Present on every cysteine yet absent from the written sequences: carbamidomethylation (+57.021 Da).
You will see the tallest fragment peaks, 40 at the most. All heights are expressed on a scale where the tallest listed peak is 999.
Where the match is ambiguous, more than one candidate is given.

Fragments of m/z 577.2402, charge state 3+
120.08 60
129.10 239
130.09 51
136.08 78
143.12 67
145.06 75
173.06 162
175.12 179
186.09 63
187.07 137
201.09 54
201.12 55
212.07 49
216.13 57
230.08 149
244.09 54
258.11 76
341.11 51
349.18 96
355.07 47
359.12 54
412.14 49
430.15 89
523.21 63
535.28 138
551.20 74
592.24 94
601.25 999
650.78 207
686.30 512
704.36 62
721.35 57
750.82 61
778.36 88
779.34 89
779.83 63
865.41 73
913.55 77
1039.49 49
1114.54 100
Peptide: no peptide assigned
Neutral mass: 1728.699 Da

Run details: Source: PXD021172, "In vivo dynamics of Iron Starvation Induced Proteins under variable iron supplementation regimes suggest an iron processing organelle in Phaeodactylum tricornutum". The analysed material came from Phaeodactylum tricornutum. The sample: material: cells. Digestion: trypsin. Which instrument? Q Exactive Plus.